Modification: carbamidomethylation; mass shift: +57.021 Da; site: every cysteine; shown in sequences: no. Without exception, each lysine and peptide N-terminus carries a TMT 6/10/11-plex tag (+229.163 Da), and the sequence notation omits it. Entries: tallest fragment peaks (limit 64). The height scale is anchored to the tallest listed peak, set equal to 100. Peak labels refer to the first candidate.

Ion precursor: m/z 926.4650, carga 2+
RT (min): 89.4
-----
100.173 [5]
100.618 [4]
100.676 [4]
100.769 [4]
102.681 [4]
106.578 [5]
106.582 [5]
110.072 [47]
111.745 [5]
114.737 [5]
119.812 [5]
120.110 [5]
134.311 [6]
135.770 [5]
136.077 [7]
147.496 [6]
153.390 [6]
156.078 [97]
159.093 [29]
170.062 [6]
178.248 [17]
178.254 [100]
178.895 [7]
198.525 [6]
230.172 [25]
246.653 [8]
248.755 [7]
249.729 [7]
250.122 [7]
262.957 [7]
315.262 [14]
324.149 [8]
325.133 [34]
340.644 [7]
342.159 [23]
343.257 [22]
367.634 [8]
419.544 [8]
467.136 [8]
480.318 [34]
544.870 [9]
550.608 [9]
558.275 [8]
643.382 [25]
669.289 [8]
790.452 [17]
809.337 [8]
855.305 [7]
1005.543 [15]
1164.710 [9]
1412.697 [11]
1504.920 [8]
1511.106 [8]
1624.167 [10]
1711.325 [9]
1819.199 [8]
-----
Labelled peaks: imm(H) at 110.072, imm(Y) at 136.077, y1 at 156.078, imm(W) at 159.093, tag ion at 230.172, a1 at 315.262, y2-H2O at 324.149, y2 at 342.159, b1 at 343.257, b2 at 480.318, b3 at 643.382, b4 at 790.452, b6 at 1005.543
Putative peptide: IHYFTNYGEGVWH, probability 99%
PTMs: only the fixed ones
Calculated mass: 1850.8943 Da
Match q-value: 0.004
Taxon: Desulfitobacterium hafniense
Order not shown by the fragments: T5-N6, Y7-V11

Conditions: Organism(s): Desulfitobacterium hafniense DCB-2. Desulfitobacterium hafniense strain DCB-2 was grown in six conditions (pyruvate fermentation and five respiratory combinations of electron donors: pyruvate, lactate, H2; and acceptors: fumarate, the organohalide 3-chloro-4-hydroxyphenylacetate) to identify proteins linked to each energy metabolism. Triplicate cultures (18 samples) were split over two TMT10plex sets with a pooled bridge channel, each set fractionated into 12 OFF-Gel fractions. Experimental condition: strain: DCB-2; material: cells; extract: OFF-Gel peptide fraction; fraction: 08. Digestion protease: trypsin. MS/MS on Orbitrap Fusion Lumos, fragmentation by HCD.